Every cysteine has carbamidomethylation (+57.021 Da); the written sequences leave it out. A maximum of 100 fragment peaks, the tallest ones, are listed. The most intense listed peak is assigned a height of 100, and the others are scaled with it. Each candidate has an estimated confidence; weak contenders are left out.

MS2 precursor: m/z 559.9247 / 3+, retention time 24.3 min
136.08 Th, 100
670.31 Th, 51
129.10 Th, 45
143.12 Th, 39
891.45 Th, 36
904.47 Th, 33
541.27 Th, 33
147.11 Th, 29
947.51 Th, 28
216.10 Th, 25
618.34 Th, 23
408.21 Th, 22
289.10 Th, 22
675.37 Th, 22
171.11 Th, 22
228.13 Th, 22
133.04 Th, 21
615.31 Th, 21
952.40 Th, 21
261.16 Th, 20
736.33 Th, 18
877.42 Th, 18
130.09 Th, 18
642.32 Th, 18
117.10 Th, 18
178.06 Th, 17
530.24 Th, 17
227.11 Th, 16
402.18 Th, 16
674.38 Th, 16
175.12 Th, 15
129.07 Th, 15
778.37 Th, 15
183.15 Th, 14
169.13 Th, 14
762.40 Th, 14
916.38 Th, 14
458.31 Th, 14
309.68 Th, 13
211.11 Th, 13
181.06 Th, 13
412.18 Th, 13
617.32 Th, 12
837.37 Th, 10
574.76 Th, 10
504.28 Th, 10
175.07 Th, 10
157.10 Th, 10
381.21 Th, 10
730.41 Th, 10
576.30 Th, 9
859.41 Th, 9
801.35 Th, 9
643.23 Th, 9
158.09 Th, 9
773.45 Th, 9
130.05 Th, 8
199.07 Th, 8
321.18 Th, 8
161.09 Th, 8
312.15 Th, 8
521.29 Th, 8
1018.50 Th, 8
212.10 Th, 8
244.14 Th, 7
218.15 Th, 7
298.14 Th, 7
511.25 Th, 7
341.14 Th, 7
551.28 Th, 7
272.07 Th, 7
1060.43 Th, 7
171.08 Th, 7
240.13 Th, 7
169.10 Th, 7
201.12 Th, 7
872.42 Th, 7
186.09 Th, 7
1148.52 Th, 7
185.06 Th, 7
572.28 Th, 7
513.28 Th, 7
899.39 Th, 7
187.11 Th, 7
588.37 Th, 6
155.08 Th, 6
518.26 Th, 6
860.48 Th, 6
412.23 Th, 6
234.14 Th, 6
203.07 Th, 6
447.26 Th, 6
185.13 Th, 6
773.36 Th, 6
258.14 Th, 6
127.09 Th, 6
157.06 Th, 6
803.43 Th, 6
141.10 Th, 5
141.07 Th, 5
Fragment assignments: 147.11 y1; 234.14 y2; 321.18 y3; 161.09 y3++; 408.21 y4; 521.29 y5; 618.34 y6; 309.68 y6++; 675.37 y7; 762.40 y8; 877.42 y9; 244.14 b2; 412.23 b4; 541.27 b5; 670.31 b6; 801.35 b7; 916.38 b8; 1060.43 b10; 129.10 y1-H2O; 130.09 y1-NH3; 859.41 y9-H2O; 227.11 b2-NH3; 513.28 a5; 642.32 a6; 773.36 a7; 298.14 PAE internal
Possible sequences: {"SRPAEEMDSGPISSSK": "90%"}
Chemical formula: C67H112N20O28S; Theoretical neutral mass: 1676.7676 Da; Share of listed intensity explained: 30%; Bond coverage: 13 of 15; Order taken from the database: S1-R2, P3-A4
Probably co-isolated: AVSSGQTAGLVK, charge 2, m/z 559.31; its peaks: 171.11 b2; 258.14 b3; 588.37 y6; 773.45 y8; 860.48 y9; 947.51 y10

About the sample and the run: Sample organism: Sparus aurata. The sample: material: skin mucus; treatment: hypoxia. Protease for the digest: trypsin. The mass spectrometer used for acquisition was Q Exactive.